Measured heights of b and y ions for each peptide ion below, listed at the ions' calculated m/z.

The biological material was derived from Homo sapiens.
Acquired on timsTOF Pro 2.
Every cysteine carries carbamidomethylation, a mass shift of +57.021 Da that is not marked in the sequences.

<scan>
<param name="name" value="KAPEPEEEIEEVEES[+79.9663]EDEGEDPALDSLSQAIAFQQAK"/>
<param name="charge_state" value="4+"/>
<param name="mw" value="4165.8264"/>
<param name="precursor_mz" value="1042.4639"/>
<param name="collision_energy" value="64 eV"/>
<masses>805.457 692.373 1118.439 200.139 218.150 690.830 641.296 576.775 646.354 910.415 819.873 760.409 346.208 474.267 1438.574 455.711 1023.499 1519.812 621.336 1182.960 1638.738 876.494 1240.473 1025.407 1381.060 512.253 781.373 1152.542 426.235 1091.584 1089.928 652.330 1509.696 1380.653 1004.552 1281.584 1204.668 995.000</masses>
<heights>100 88 63 60 59 57 52 48 48 45 40 37 37 37 36 34 34 32 31 30 30 30 30 29 29 27 22 22 21 21 20 17 17 14 11 11 7 6</heights>
<annotation>"y7" "y6" "b19^2" "b2" "y2" "b12^2" "b11^2" "b10^2" "y12^2" "b8" "b14^2" "y14^2" "y3" "y4" "b25^2" "b8^2" "b9" "y14" "y5" "b20^2" "b14" "y8" "b21^2" "b17^2" "b24^2" "b9^2" "b7" "b10" "b4" "y10" "b18^2" "b6" "b13" "b12" "y9" "b11" "y11" "y19^2"</annotation>
</scan>

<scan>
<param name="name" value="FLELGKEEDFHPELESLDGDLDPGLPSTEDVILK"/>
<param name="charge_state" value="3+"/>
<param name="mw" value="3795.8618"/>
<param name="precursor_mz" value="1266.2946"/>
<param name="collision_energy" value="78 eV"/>
<masses>1007.494 261.160 948.994 390.202 904.499 1065.007 1398.666 673.325 1171.657 1226.621 1265.087 692.372 1001.551 373.281 1093.518 817.467 688.403 716.419 1345.642 501.279 503.286 260.197 907.436 1268.710 817.445 472.349 587.376 1061.515 1151.031 946.488 1668.869 1207.573 1712.801 1383.737 1178.094 560.308</masses>
<heights>100 88 87 81 78 77 77 75 75 70 69 68 64 63 61 57 56 54 52 49 44 42 42 40 39 38 36 34 32 30 27 23 23 21 11 9</heights>
<annotation>"b17^2" "b2" "y18^2" "b3" "y8" "b18^2" "b25^2" "b11^2" "y11" "y23^2" "b22^2" "y13^2" "y9" "y3" "b19^2" "y7" "b6" "y6" "b11" "y9^2" "b4" "y2" "b15^2" "y12" "b7" "y4" "y5" "b9" "b20^2" "b8" "y16" "b21^2" "b31^2" "y13" "y22^2" "b5"</annotation>
</scan>

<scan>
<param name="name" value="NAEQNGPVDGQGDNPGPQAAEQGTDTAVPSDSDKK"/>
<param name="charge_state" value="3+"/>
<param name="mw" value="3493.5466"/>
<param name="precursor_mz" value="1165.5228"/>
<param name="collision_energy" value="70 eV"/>
<masses>776.378 477.267 1049.998 679.326 275.208 557.231 614.253 315.130 1526.690 925.401 824.887 1107.019 1193.044 946.484 1441.158 388.693 972.961 390.235 340.167 875.447 660.818 1285.584 592.294 1164.533 810.374 524.269 1343.097 789.368 1719.803 1167.503 1320.628 438.227 1577.729 186.087 443.188 1469.668 1648.766 1917.832 1775.758 724.847 1162.559 1550.647 1047.532 1396.572 1110.481 982.422</masses>
<heights>100 29 26 22 20 20 20 20 20 19 18 18 18 18 18 17 16 16 15 15 15 14 13 13 12 12 11 11 11 11 10 10 9 9 9 8 8 8 6 6 5 5 5 3 2 2</heights>
<annotation>"y7" "y4" "y21^2" "y6" "y2" "b5" "b6" "b3" "y31^2" "b9" "y16^2" "y22^2" "y24^2" "y9" "y29^2" "y7^2" "y19^2" "y3" "y6^2" "y8" "y13^2" "y26^2" "y5" "y23^2" "b8" "y10^2" "y27^2" "y15^2" "y17" "b12" "y13" "y8^2" "y15" "b2" "b4" "y30^2" "y16" "b20" "b18" "y14^2" "y11" "b16" "y10" "b14" "b11" "b10"</annotation>
</scan>

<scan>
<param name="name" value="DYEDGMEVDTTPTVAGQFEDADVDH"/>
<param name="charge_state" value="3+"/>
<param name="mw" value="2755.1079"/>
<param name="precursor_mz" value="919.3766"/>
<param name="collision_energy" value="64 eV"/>
<masses>279.098 370.172 271.104 408.140 556.236 485.199 1132.454 671.263 1203.491 958.929 711.229 523.167 750.834 840.272 1403.607 651.784 1155.415 947.374 939.340 800.306 1054.367 566.731 1075.433 538.220 1681.690 580.189 1454.563 1256.462 1500.660 1553.631</masses>
<heights>100 85 84 84 83 76 74 72 70 67 65 64 59 59 59 53 52 50 49 48 47 46 45 43 37 30 12 9 9 9</heights>
<annotation>"b2" "y3" "y2" "b3" "y5" "y4" "y10" "y6" "y11" "y18^2" "b6" "b4" "y14^2" "b7" "y13" "y12^2" "b10" "y8" "b8" "y7" "b9" "y10^2" "y9" "y9^2" "b16" "b5" "b13" "b11" "y14" "b14"</annotation>
</scan>

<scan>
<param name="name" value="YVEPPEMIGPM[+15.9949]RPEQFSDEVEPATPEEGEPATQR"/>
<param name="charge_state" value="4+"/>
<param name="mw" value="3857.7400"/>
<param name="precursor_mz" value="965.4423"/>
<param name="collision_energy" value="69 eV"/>
<masses>572.315 1113.517 758.379 557.262 691.831 1016.464 846.370 887.422 1044.971 607.786 805.886 404.225 1239.054 1113.529 701.358 1002.963 959.447 303.178 392.182 475.262 1382.655 870.408 1214.565 1287.580 263.139 1109.001 1373.622 286.661 971.437 1016.476 1060.477 489.234 715.330 1285.602 756.352 1323.099 885.913 1260.564 238.135 1511.697 959.454 1124.998 1513.718 1798.811 175.119 586.287 1174.532 1373.617 1770.819 1416.665 1173.522 1642.760 1579.702 1778.792</masses>
<heights>100 65 63 48 25 22 20 18 16 14 13 13 12 12 12 11 11 11 10 10 10 10 10 9 9 9 8 8 8 8 7 7 7 7 6 6 6 6 5 5 5 4 4 4 3 3 3 3 3 3 3 3 2 2</heights>
<annotation>"y5" "y10" "y7" "y10^2" "y13^2" "y9" "b7" "y8" "y19^2" "y11^2" "y15^2" "y3" "b21^2" "b10" "y6" "b17^2" "b16^2" "y2" "b3" "y4" "y13" "y16^2" "y11" "b22^2" "b2" "y20^2" "b24^2" "y5^2" "y18^2" "b9" "b18^2" "b4" "b6" "y12" "y14^2" "b23^2" "b15^2" "b11" "y4^2" "y14" "b8" "b19^2" "b13" "y32^2" "y1" "b5" "b20^2" "y24^2" "b15" "b12" "y21^2" "b14" "b28^2" "b32^2"</annotation>
</scan>

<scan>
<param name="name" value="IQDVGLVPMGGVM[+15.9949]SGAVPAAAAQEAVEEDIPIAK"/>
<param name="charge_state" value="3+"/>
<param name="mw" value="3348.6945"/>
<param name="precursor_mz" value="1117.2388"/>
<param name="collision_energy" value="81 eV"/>
<masses>357.177 428.287 742.386 218.150 541.371 331.234 785.440 513.267 1528.750 777.904 656.398 861.949 1313.149 1313.659 914.483 725.419 456.245 1013.551 1019.029 1341.690 1625.838 626.351 1554.801 1483.764 1627.818 1722.891 1892.996 1554.783 911.483 813.423 1795.908 1092.546 1724.871 1412.727 975.513 1084.589 1400.691 1213.631</masses>
<heights>100 98 59 49 45 44 44 43 41 41 37 36 34 34 33 31 31 31 31 31 26 26 24 23 22 22 22 21 19 18 16 15 13 12 12 11 7 6</heights>
<annotation>"b3" "y4" "y14^2" "y2" "y5" "y3" "y7" "b5" "b16" "y15^2" "y6" "y17^2" "y27^2" "b13" "y8" "b7" "b4" "y9" "y21^2" "y12" "y16" "b6" "y15" "y14" "b17" "y17" "y19" "y32^2" "y18^2" "y16^2" "b19" "y22^2" "b18" "y13" "y20^2" "y10" "b14" "y11"</annotation>
</scan>

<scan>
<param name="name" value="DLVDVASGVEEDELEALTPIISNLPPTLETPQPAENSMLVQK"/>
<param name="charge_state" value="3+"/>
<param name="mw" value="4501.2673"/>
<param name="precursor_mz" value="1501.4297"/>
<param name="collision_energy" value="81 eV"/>
<masses>542.282 990.509 1309.199 328.187 1147.589 1451.783 613.319 671.345 487.324 443.214 757.373 819.439 1600.722 1982.944 1229.553 374.240 1981.004 700.351 1784.844</masses>
<heights>100 78 66 64 59 57 55 55 51 48 46 45 43 41 38 36 36 25 24</heights>
<annotation>"b5" "y18^2" "y24^2" "b3" "y21^2" "y27^2" "b6" "y12^2" "y4" "b4" "b8" "y7" "b15" "b19" "b12" "y3" "y37^2" "b7" "b17"</annotation>
</scan>

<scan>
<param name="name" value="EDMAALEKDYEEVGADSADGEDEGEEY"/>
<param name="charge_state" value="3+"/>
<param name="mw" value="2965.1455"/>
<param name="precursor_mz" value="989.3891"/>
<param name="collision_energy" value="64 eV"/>
<masses>376.117 245.077 1443.503 1003.440 182.081 447.154 502.224 760.318 518.192 712.798 1113.385 1166.503 1523.657 1170.969 1580.678 631.276 1020.423 1113.455 1315.444 790.843 1295.546 741.257 1224.988 762.332 1424.589 1361.545 497.188 1042.348 1264.000 1296.025 1328.522 826.361 1853.775 311.124 583.755 927.321 626.230 1200.417 1542.571 648.277 1235.490 1393.043 1800.657 1671.614 1651.716 1766.743 1924.812 440.166 870.300</masses>
<heights>100 88 54 50 42 42 40 40 38 34 33 33 33 32 32 30 30 29 28 27 27 27 27 26 26 26 25 25 25 25 25 25 25 24 24 24 22 22 21 20 18 16 15 11 10 10 9 6 5</heights>
<annotation>"b3" "b2" "y14" "b9" "y1" "b4" "b9^2" "b7" "b5" "b12^2" "y10" "b10" "b13" "b22^2" "b14" "b6" "b19^2" "b21^2" "y12" "b14^2" "b11" "y6" "y22^2" "b13^2" "b12" "y25^2" "y4" "y9" "b24^2" "y24^2" "b25^2" "b15^2" "b17" "y2" "b10^2" "y8" "y5" "y11" "y15" "b11^2" "b23^2" "b26^2" "y17" "y16" "b15" "b16" "b18" "y3" "y7"</annotation>
</scan>

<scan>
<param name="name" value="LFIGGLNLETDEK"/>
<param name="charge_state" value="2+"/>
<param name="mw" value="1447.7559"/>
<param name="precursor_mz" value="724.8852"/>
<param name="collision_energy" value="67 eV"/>
<masses>621.273 492.230 261.160 1075.527 848.400 734.357 276.155 961.484 1018.505 1335.679 391.182 431.265 374.244 488.287 957.540 601.371 828.498 1188.611 715.414</masses>
<heights>100 88 80 67 65 48 37 24 19 18 17 14 11 9 9 5 5 5 5</heights>
<annotation>"y5" "y4" "b2" "y10" "y7" "y6" "y2" "y8" "y9" "y12" "y3" "b4" "b3" "b5" "b9" "b6" "b8" "y11" "b7"</annotation>
</scan>

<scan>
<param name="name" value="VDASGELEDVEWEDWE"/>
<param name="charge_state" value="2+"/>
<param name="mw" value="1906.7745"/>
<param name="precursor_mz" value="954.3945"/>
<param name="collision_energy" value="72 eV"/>
<masses>578.209 286.140 559.236 801.362 1144.500 764.289 449.167 334.140 1015.458 916.389 1459.622</masses>
<heights>100 77 74 53 53 44 29 28 28 25 11</heights>
<annotation>"y4" "b3" "b6" "b8" "b11" "y5" "y3" "y2" "b10" "b9" "b13"</annotation>
</scan>

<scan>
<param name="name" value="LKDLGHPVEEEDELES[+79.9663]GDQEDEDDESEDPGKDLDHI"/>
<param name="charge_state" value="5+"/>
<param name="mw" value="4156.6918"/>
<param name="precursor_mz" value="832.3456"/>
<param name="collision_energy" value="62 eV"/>
<masses>894.468 746.352 447.738 664.378 497.272 681.830 914.871 269.161 612.299 677.810 740.394 357.213 802.894 979.393 613.288 505.251 1100.935 1225.570 399.211 430.753 735.323 1212.945 384.188 569.772 1009.495 797.415 792.837 242.186 857.358 860.499 1604.780 867.415 470.297 1043.422 1138.537 624.317 1129.446 1469.639 559.796 1036.938 761.430 1118.584 1165.489 1491.696 989.541 1362.654 527.319 1520.565 1584.666 1247.627 495.274 1277.467 381.219 979.425 1354.612</masses>
<heights>100 74 72 65 64 64 60 57 54 49 49 48 46 45 39 37 36 33 32 31 31 29 29 28 27 26 25 24 24 22 22 21 20 20 19 18 17 17 17 16 15 15 15 14 14 13 12 8 8 7 7 4 3 3 3</heights>
<annotation>"y8" "b13^2" "y8^2" "b6" "y4" "b12^2" "y16^2" "y2" "y5" "y12^2" "y6" "b3" "b14^2" "y17^2" "y11^2" "y9^2" "y19^2" "y11" "y7^2" "b8^2" "y13^2" "y21^2" "y3" "y10^2" "y9" "y7" "y14^2" "b2" "y15^2" "b8" "b14" "b15^2" "b4" "y18^2" "y10" "b11^2" "y20^2" "y13" "b10^2" "b18^2" "b7" "b10" "b20^2" "b13" "b9" "b12" "b5" "y26^2" "y14" "b11" "b9^2" "y22^2" "b7^2" "b17^2" "y12"</annotation>
</scan>